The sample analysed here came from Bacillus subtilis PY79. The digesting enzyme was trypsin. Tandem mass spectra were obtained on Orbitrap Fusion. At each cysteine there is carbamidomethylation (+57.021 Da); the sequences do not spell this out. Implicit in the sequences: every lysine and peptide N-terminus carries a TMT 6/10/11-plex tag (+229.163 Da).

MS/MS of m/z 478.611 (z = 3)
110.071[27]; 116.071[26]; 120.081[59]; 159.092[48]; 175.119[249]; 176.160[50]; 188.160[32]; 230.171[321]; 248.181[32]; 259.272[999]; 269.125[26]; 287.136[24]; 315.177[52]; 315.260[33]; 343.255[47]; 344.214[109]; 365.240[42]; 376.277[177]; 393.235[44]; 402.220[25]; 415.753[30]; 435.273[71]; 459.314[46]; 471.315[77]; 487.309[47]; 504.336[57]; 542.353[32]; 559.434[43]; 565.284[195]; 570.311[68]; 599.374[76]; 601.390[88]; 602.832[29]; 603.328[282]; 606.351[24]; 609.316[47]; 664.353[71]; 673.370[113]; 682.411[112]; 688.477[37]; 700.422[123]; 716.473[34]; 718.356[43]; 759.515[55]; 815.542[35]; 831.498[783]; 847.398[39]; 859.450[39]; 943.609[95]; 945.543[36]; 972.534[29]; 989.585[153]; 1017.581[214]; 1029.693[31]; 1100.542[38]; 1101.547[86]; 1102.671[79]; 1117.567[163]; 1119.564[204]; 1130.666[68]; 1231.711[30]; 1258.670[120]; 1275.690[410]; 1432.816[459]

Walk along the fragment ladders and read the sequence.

A neutral mass of 1432.811 Da follows from the precursor at m/z 478.611 with charge 3+.

y series (read from the C-terminus; start 19.018, water plus a proton):
y1 175.119: +156.101 = R
y ion 603.328: +428.209 = a gap (residues unknown)
y ion 718.356: +115.028 = D
y ion 847.398: +129.042 = E
The whole peptide (MH+) lies 586.42 above the last y ion, matching K(+229.16) with the terminal +229.16

Here is the b series, read from the N-terminus and starting from a proton (1.007):
b2 716.473: +715.466 = a gap consistent with E + K(+229.16), after taking off the terminal +229.16
b3 831.498: +115.025 = D
b4 1017.581: +186.083 = W
b5 1130.666: +113.085 = L/I
MH+ less water exceeds the last b ion by 285.14, corresponding to a gap consistent with E + R, or V + W

The complement of y 175.119 lies 129.04 from b 1130.666: E

The peptide matched here is KEDWIER; its mass is calculated as 1432.808 Da. Note that the steps do not separate L from I.

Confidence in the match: 99%
Peaks accounted for: {"831.498": "b3", "230.171": "cleaved tag", "603.328": "y4", "175.119": "y1", "1017.581": "b4", "989.585": "a4", "1102.671": "a5", "1130.666": "b5", "159.092": "immonium W", "559.434": "a1", "718.356": "y5", "847.398": "y6", "688.477": "a2", "716.473": "b2", "287.136": "y2-17"}